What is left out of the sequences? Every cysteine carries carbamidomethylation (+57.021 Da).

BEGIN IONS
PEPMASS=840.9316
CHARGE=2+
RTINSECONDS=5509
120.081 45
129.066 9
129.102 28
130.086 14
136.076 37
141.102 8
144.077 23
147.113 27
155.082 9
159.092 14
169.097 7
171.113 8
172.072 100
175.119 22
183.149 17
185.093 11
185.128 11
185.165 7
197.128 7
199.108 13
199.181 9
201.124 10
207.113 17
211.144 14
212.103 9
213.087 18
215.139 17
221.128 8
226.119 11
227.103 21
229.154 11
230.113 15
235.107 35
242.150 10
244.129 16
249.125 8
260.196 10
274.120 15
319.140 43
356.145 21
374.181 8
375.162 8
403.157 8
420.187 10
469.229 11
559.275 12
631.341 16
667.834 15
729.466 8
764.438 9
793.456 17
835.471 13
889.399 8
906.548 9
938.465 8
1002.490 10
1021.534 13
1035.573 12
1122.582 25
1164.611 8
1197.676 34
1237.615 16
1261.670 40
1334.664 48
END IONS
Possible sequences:
1) [Carbamyl]-QFTPEEISSM[Oxidation]VLIK (highly likely)
Elemental formula: C74H121N17O25S
Theoretical neutral mass: 1679.8440 Da
Share of listed intensity explained: 42%
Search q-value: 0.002
Precursor neutral mass: 1679.849 Da
Residues the ladder does not order: E6-I7, S8-L12
Peak identities: {"147.11": "y1", "260.20": "y2", "793.46": "y7", "1035.57": "y9", "1164.61": "y10", "1261.67": "y11", "631.34": "y11^2", "172.07": "b1", "319.14": "b2", "420.19": "b3", "129.10": "y1-H2O", "130.09": "y1-NH3", "1197.68": "y11-CH4SO", "403.16": "b3-NH3", "144.08": "a1", "356.15": "int. PEE", "469.23": "int. PEEI", "120.08": "imm(F)"}

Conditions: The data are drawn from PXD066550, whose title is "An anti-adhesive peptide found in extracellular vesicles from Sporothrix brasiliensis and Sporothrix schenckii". The biological material was derived from Sporothrix sp. Enzyme used for proteolysis: trypsin. Tandem mass spectra were obtained on Orbitrap Exploris 480 by means of HCD fragmentation.